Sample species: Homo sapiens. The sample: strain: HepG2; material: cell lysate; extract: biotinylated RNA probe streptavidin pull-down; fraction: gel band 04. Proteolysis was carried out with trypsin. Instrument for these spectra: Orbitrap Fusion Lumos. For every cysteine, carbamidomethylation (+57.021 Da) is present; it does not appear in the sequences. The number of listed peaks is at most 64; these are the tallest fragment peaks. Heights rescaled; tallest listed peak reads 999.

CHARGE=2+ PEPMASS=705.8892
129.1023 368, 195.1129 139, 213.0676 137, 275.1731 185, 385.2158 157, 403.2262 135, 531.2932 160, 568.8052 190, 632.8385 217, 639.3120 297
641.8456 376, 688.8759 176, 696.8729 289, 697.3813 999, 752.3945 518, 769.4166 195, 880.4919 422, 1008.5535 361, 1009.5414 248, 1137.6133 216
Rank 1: [Gln->pyro-Glu]-QRLEELKQQQK [confident, 99%]
Mods: cyclisation to pyroglutamate on the N-terminus; Molecular formula: C60H103N19O20; Monoisotopic mass: 1409.7627 Da; Error: +0.8 ppm; Backbone bonds with an ion: 6 of 10; Species: Homo sapiens; Neutral mass: 1409.764 Da; Residues whose order the peaks leave open: Q1-E5
Peak annotations: 697.3813 [prec-NH3++], 752.3945 [b6], 880.4919 [b7], 129.1023 [y1-H2O], 1008.5535 [b8], 639.3120 [b5], 632.8385 [b10++], 568.8052 [b9++], 275.1731 [y2], 531.2932 [y4], 403.2262 [y3]